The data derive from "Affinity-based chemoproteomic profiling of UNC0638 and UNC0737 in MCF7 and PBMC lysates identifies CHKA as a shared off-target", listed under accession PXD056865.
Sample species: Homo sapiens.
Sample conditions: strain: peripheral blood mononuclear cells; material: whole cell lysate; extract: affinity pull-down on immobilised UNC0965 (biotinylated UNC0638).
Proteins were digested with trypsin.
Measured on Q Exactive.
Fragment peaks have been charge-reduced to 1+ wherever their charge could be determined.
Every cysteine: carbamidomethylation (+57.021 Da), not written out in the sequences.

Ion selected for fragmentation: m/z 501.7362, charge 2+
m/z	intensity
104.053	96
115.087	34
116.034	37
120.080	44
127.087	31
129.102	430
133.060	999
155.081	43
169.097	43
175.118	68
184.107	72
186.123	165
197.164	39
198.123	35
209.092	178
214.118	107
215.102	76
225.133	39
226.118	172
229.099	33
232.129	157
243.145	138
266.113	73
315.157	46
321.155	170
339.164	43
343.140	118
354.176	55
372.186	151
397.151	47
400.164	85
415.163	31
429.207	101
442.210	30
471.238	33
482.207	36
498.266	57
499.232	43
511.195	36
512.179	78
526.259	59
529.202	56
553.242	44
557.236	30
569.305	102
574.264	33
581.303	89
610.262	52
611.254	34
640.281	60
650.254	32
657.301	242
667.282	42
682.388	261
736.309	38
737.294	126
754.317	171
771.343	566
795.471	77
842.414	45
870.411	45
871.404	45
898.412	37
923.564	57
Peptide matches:
* NKEGPMNVN [99%]
Elemental formula: C40H67N13O15S
Calculated monoisotopic mass: 1001.4600 Da
Share of listed intensity explained: 57%
Precursor neutral mass: 1001.458 Da
Residues the ladder does not order: N1-K2
Peak annotations:
y1 133.060
b7 771.343
b6 657.301
b2-NH3 226.118
b7-NH3 754.317
y2 232.129
b3 372.186
b2 243.145
internal-PMN 343.140
y2-H2O 214.118
b4 429.207
Imm-M 104.053
internal-GPMN 400.164
y2-NH3 215.102
b5 526.259
a5 498.266
b3-H2O 354.176
y8-NH3 871.404
a8 842.414
b8 870.411
internal-GP 155.081
b2-H2O 225.133
y1-NH3 116.034
internal-PM 229.099
y5 574.264
internal-EGPM 415.163
internal-GP-CO 127.087
internal-PMNV 442.210
y5-NH3 557.236